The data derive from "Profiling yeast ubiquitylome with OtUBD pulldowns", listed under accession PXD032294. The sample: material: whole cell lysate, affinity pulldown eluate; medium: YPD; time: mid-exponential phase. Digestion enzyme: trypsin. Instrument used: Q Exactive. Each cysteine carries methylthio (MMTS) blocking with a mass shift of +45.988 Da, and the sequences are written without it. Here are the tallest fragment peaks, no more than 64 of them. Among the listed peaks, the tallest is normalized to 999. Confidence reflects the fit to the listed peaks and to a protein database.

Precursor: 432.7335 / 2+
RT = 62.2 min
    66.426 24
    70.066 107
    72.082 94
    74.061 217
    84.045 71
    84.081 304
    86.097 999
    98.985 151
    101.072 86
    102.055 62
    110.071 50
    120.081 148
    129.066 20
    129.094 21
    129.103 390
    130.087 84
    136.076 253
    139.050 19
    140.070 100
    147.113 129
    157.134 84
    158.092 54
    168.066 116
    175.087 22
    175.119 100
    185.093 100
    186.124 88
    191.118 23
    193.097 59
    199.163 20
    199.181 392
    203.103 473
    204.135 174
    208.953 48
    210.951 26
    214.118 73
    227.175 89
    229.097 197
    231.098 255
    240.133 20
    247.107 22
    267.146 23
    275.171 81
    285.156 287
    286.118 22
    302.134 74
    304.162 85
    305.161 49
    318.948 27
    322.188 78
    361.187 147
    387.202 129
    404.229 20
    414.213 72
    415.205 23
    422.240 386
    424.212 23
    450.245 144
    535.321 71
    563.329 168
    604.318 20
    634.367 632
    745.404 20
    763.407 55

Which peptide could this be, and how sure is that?
TEALQFR
Probability: 99%

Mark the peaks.
175.119 y1 | 322.188 y2 | 450.245 y3 | 563.329 y4 | 634.367 y5 | 763.407 y6 | 231.098 b2 | 302.134 b3 | 158.092 y1-NH3 | 305.161 y2-NH3 | 745.404 y6-H2O | 74.061 a1 | 203.103 a2 | 84.045 imm E-H2O | 86.097 imm L/I | 101.072 imm Q | 102.055 imm E | 120.081 imm F

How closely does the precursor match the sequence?
The error is +2.7 ppm, given a calculated m/z of 432.7323.

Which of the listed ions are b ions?
b2 and b3.

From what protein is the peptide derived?
Translation initiation factor RLI1 (RLI1, Q03195), residues 331 to 337.